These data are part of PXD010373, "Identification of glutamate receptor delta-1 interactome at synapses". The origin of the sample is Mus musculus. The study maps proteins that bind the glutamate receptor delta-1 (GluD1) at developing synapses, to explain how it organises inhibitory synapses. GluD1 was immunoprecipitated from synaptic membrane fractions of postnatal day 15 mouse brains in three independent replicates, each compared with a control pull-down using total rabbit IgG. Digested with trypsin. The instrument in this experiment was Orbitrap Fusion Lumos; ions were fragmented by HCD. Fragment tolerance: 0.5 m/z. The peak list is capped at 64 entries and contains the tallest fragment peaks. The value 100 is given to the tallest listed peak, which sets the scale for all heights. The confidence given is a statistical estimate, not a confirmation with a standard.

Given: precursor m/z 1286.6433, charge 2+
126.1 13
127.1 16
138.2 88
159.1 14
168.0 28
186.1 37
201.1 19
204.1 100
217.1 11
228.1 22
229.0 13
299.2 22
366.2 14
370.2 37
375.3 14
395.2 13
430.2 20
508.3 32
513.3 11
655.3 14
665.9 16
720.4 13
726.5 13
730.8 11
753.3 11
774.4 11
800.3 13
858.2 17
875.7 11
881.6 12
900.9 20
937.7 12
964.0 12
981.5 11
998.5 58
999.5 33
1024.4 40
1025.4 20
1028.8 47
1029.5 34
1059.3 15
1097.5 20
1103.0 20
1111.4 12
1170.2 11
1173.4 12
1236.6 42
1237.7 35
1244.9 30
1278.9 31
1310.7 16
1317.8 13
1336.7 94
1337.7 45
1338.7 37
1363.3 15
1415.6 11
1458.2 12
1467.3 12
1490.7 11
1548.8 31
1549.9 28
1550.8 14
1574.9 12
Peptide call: NLAAFPASHDPDPAAVPTPTATPSAR
P(correct): 0.90
Calculated mass: 2571.2718 Da
Mass error: +0.1 ppm
Matched intensity: 44%
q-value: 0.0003
Source protein: Misshapen-like kinase 1 (Mink1, Q9JM52)
Protein positions: 611-636
Protein's organism: Mus musculus
Stretches of unproven order: N1-L2, P6-S8, H9-D10, P13-A15, P17-T18, P19-T22, P23-R26
Fragment annotation:
y4: 430.2
y8: 800.3
y10: 998.5
y11: 1097.5
y14: 1336.7
y15 2+: 726.5
y16: 1548.8
y18 2+: 900.9
y21 2+: 1028.8
b2: 228.1
b3: 299.2
b4: 370.2
b10: 1024.4
b12: 1236.6
b16: 1574.9
y5-H2O: 513.3
y10-NH3: 981.5
y10 isotope: 999.5
b10 isotope: 1025.4
b12 isotope: 1237.7
y14 isotope: 1337.7
y16 isotope: 1549.9